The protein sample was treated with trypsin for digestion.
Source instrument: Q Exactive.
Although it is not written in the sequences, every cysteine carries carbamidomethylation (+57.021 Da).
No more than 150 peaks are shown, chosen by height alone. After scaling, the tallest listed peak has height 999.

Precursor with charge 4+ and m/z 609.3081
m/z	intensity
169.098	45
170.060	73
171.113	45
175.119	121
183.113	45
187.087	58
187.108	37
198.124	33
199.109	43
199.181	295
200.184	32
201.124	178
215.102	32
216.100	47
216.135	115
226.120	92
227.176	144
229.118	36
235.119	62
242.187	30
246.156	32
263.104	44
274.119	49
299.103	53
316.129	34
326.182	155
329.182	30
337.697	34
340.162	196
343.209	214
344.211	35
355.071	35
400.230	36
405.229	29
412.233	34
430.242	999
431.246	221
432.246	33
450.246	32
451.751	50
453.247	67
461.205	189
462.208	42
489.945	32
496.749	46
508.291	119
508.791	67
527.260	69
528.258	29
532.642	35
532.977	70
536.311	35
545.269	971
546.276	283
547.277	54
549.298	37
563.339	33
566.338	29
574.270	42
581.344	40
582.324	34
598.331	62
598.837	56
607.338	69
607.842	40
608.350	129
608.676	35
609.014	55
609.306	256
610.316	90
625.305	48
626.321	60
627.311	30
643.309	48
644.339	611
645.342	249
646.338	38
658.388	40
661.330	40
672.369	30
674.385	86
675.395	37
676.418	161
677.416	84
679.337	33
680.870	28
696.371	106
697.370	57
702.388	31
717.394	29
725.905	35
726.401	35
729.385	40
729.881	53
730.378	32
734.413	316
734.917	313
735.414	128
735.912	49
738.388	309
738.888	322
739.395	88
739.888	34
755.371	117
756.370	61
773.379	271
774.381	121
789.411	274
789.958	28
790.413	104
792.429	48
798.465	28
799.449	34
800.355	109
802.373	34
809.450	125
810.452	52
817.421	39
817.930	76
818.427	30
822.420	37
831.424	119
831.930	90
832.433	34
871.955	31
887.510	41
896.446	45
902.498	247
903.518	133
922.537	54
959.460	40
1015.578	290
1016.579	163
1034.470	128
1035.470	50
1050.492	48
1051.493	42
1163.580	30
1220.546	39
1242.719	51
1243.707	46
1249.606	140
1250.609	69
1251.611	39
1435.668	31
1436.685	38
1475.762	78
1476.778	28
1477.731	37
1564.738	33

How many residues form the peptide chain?
21 amino acid residues.

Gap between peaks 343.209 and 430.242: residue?
They sit 87.033 apart, and that matches serine (S) (residue mass 87.032).

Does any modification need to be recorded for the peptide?
Nope.

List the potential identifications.
LLSKPHPNQPTFDWEVDSPAR [99%]

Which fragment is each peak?
y1 (175.119), y2 (246.156), y3 (343.209), y4 (430.242), y5 (545.269), y6 (644.339), y7 (773.379), y8 (959.460), b2 (227.176), b6 (676.418), b8 (887.510), b9 (1015.578), b9++ (508.291), b11++ (607.338), b11+++ (405.229), b12++ (680.870), b13 (1475.762), b13++ (738.388), b14++ (831.424), y3-NH3 (326.182), y4-H2O (412.233), y5-H2O (527.260), y6-H2O (626.321), y6-NH3 (627.311), y7-H2O (755.371), b11-H2O++ (598.331), b13-H2O++ (729.385), b13-NH3++ (729.881), b14-H2O++ (822.420), a2 (199.181), internal PA (169.098), internal PT-CO (171.113), internal LS-H2O (183.113), internal VD-CO (187.108), internal QP-CO (198.124), internal PT (199.109), internal LS (201.124), internal VD (215.102), internal SK (216.135), internal QP (226.120), internal EV (229.118), internal PH (235.119), internal FD (263.104), internal WE (316.129), internal PNQ (340.162), internal SKPH (450.246), internal PTFD (461.205), a2 isotope (200.184), y3 isotope (344.211), y4 isotope (431.246), y4 2nd isotope (432.246), internal PTFD isotope (462.208), b9++ isotope (508.791), y5 isotope (546.276), y5 2nd isotope (547.277), b11-H2O++ isotope (598.837), b11++ isotope (607.842), y6 isotope (645.342), b6 isotope (677.416), b13-NH3++ isotope (730.378), b13++ isotope (738.888), b13++ 2nd isotope (739.395), y7-H2O isotope (756.370), y7 isotope (774.381), b14++ isotope (831.930), b14++ 2nd isotope (832.433), b9 isotope (1016.579)

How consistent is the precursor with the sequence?
Compared with the calculated m/z (609.3092), the error amounts to -1.8 ppm.

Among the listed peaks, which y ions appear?
y1, y2, y3, y4, y5, y6, y7 and y8.

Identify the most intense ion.
The peak at m/z 430.242 is y4: the last 4 residues (SPAR), charge 1+.

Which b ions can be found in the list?
b2, b6, b8, b9, b11, b12, b13 and b14.